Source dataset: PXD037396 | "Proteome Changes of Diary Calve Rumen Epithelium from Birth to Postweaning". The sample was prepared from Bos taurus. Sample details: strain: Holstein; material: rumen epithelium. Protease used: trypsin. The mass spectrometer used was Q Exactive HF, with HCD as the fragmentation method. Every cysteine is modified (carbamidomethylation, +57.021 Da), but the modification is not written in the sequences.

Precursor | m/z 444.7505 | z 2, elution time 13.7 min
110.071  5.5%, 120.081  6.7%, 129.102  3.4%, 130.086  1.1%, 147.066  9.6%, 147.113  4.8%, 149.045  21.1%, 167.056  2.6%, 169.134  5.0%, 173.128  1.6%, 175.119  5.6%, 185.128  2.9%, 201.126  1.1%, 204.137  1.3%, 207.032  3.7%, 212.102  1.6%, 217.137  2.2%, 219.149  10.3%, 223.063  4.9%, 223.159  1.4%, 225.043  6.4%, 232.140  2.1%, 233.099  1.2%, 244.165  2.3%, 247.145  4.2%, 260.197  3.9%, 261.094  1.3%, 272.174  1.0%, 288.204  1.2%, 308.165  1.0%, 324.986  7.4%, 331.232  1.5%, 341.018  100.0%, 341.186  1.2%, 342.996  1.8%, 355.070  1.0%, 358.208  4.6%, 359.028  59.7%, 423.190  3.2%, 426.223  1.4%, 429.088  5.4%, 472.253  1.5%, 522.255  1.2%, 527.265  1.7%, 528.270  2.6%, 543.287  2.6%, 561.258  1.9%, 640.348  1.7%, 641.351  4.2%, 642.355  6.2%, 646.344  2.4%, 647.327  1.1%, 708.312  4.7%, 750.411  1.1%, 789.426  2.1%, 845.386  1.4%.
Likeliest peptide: VFVANPNK
Conf.: fairly high, 90%
Modifications: none | Mass error: -0.1 ppm | Share of listed intensity explained: 14% | Bonds covered: 6 of 7 | From protein: Calcium-binding protein 39 (CAB39, Q29RI6) | Position in protein: 280-287 | Order not fixed by the main ion series: P6-N7
Fragment annotation:
  147.113 y1
  358.208 y3
  472.253 y4
  543.287 y5
  642.355 y6
  789.426 y7
  247.145 b2
  129.102 y1-H2O
  130.086 y1-NH3
  341.186 y3-NH3
  219.149 a2
  120.081 Imm-F